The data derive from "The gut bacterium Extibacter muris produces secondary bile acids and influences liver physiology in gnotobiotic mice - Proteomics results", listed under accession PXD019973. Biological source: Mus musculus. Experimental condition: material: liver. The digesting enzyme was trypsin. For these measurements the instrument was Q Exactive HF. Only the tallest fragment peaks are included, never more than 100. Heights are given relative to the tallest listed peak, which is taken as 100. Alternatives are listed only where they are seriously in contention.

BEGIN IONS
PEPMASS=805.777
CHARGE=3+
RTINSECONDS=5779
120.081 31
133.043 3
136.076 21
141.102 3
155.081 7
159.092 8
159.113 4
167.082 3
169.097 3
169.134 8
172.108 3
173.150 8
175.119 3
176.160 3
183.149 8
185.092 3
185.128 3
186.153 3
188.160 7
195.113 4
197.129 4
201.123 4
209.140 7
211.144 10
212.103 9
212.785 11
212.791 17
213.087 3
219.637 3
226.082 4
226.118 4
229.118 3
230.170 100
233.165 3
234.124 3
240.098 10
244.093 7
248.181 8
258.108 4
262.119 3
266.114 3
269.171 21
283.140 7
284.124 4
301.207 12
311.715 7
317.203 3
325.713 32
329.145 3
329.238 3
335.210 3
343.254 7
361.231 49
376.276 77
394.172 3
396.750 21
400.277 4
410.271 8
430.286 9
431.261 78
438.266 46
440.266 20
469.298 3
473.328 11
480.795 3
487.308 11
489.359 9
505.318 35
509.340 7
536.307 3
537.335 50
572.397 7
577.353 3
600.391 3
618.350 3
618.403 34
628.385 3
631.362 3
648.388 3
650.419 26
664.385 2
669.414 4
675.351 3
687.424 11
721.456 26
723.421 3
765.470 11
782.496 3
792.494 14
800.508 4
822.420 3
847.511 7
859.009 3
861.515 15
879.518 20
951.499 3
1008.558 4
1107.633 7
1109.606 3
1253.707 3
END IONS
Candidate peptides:
  [+229.1629]-AHVLAASVEQATENFLEK[+229.1629] - 0.95
PTMs: a TMT 6/10/11-plex tag on the N-terminus and a TMT 6/10/11-plex tag on K18
Elemental formula: C102[13C]8H177N25[15N]2O33
Calculated monoisotopic mass: 2414.3211 Da
Intensity explained: 72%
Bonds covered: 15 of 17
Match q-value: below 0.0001
Source protein: Catenin alpha-1 (Ctnna1, P26231)
Location: 58-75
Species: Mus musculus
Precursor neutral mass: 2414.309 Da
Identified fragments: imm. F (120.081); internal LA (185.128); internal VE-CO (201.123); b2++ (219.637); internal EN-H2O (226.082); internal VE (229.118); intact tag (230.170); internal NF-CO (234.124); internal EQ-H2O (240.098); internal EN (244.093); internal EQ (258.108); internal NF (262.119); b3++ (269.171); b1 (301.207); b4++ (325.713); internal EQA (329.145); b5++ (361.231); y1 (376.276); b6++ (396.750); a2 (410.271); b7-H2O++ (431.261); b2 (438.266); b7++ (440.266); b8-H2O++ (480.795); y2-H2O (487.308); y2 (505.318); a3 (509.340); b3 (537.335); y3-H2O (600.391); b10++ (618.350); y3 (618.403); b4 (650.419); b5 (721.456); y4 (765.470); b6 (792.494); b7-H2O (861.515); b7 (879.518); y6 (1008.558); b9 (1107.633); y7 (1109.606)